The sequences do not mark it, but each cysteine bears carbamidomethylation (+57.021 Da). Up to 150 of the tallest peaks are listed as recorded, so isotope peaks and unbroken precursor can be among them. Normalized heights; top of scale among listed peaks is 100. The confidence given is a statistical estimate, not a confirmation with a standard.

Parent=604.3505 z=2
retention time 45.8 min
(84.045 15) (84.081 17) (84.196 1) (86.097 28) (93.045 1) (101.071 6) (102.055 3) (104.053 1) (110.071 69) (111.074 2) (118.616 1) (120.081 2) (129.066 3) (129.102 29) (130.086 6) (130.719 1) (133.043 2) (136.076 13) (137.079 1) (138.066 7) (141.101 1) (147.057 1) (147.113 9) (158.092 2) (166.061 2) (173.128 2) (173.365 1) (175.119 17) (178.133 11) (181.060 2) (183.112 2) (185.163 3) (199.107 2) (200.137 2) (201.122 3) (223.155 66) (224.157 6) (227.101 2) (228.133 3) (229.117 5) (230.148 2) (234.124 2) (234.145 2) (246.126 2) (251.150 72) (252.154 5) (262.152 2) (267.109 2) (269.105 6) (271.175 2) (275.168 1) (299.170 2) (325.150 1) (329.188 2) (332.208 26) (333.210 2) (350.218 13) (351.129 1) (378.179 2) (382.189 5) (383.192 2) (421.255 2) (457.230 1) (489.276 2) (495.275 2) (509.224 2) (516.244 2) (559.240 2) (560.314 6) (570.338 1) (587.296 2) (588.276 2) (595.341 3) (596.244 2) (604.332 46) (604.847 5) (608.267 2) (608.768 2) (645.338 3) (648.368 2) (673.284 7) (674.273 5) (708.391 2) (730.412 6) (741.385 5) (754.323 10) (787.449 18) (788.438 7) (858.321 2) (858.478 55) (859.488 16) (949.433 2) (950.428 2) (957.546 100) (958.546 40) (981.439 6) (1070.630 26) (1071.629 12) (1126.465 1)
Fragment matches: 175.119: y1, 262.152: y2, 489.276: y5, 560.314: y6, 730.412: y8, 858.478: y10, 957.546: y11, 1070.630: y12, 251.150: b2, 350.218: b3, 421.255: b4, 158.092: y1-NH3, 332.208: b3-H2O, 223.155: a2, 595.341: prec-H2O^2, 101.071: int AG-CO, 129.066: int AG, 228.133: int VAG, 299.170: int AGGI, 86.097: imm L/I, 110.071: imm H, 111.074: imm H isotope, 224.157: a2 isotope, 252.154: b2 isotope, 333.210: b3-H2O isotope, 859.488: y10 isotope, 958.546: y11 isotope, 1071.629: y12 isotope
Plausible peptides:
1. HLVAGGIAGAVSR | 99%
Calculated monoisotopic mass: 1206.6833 Da | Mass error: +2.6 ppm | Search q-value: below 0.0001 | Species: Mytilus edulis | Measured neutral mass: 1206.686 Da | Order taken from the database: G6-I7, G9-V11

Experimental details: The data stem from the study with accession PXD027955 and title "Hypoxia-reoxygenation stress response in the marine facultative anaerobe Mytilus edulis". Sample origin: Mytilus edulis. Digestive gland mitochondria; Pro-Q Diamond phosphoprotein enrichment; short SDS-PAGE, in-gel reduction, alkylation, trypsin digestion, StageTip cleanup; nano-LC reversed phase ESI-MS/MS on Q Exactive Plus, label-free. Recorded for this sample: material: digestive gland mitochondria; extract: phosphoprotein enrichment; treatment: normoxic control. Protease used: trypsin.